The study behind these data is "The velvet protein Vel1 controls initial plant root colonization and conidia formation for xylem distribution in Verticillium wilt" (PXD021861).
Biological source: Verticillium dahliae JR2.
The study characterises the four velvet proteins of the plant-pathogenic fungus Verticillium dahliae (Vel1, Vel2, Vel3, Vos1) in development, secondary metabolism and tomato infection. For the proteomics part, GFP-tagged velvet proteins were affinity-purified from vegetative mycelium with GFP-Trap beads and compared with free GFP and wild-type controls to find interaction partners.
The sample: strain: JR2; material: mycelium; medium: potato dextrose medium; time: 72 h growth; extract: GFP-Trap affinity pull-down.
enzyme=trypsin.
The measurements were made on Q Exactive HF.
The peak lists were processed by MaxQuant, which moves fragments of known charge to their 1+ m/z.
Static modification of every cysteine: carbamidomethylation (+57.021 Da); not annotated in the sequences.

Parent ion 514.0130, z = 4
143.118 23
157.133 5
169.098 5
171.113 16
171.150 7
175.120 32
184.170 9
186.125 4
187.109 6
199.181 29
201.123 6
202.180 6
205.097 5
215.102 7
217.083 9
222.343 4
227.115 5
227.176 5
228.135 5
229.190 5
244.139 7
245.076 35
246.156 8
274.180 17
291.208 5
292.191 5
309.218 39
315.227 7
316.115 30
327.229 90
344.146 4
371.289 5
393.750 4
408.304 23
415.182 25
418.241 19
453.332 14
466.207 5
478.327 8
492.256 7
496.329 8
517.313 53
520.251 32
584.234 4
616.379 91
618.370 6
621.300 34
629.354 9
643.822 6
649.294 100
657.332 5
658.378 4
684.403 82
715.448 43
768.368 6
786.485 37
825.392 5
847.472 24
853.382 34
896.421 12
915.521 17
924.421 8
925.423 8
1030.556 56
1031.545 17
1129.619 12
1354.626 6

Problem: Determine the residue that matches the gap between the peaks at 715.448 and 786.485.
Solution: The gap amounts to 71.037; the matching residue is alanine (A) at residue mass 71.037.

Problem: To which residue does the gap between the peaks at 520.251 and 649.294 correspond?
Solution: A gap of 129.043 fits glutamate (E), residue mass 129.043.

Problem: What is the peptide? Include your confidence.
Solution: SRFEEFGAVDEAVVVKDR, probability 0.99

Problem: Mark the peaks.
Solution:
b5 649.294
y5 616.379
y9 1030.556
y4 517.313
y6 715.448
y7 786.485
int. DE 245.076
a5 621.300
b7 853.382
y1 175.120
b4 520.251
int. DEA 316.115
int. AVDE 415.182
int. AV-CO 143.118
y3 418.241
y8 915.521
int. AV 171.113
y10 1129.619
y12^2 629.354
int. DE-CO 217.083
b8 isotope 925.423
b8 924.421
a4 492.256
b2 244.139
int. VD 215.102
int. VD-CO 187.109
int. GAV 228.135
b2-NH3 227.115
a7 825.392
int. FG 205.097
y7^2 393.750
int. VDE 344.146

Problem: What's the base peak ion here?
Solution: m/z 649.294 is due to b5, that is, the first 5 residues (SRFEE), charge 1+.

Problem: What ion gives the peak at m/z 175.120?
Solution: You are looking at y1 at m/z 175.120, which corresponds to the last residue (R), charge 1+.